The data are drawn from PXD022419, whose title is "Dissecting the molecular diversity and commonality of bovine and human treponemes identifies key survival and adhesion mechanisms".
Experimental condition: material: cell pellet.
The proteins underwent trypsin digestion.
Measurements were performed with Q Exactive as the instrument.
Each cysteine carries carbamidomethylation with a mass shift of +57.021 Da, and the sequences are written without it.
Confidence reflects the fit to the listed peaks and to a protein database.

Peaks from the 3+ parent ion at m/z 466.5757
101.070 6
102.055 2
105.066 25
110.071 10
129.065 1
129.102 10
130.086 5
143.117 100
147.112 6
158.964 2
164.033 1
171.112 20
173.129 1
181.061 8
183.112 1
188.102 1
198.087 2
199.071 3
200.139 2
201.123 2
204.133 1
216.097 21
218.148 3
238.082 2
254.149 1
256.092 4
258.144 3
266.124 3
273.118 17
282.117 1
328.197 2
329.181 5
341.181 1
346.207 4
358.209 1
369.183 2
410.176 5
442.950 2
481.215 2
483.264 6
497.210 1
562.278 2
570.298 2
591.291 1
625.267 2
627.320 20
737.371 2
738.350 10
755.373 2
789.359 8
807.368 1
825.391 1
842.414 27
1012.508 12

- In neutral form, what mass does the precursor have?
  1396.705 Da, found by subtracting 1.00728 from the m/z and multiplying the difference by 3.

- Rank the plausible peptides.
  GISQGLSQGSHQAK (very strong, 99%)

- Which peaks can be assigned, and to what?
  101.070	Imm-Q
110.071	Imm-H
129.102	y1-H2O+
130.086	y1-NH3+
143.117	a2+
147.112	y1+
171.112	b2+
188.102	SQ-CO internal
198.087	SQ-H2O internal
200.139	y2-H2O+
201.123	y2-NH3+
216.097	SQ internal
218.148	y2+
258.144	b3+
266.124	HQ internal
273.118	SQG internal
282.117	GSH internal
328.197	y3-H2O+
329.181	y3-NH3+
346.207	y3+
410.176	QGSH internal
483.264	y4+
562.278	y11-NH3++
570.298	y5+
627.320	y6+
737.371	y7-H2O+
738.350	y7-NH3+
755.373	y7+
825.391	y8-NH3+
842.414	y8+
1012.508	y10+

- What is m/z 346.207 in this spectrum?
  m/z 346.207 is identified as y3+, representing the last 3 residues (QAK), charge 1+.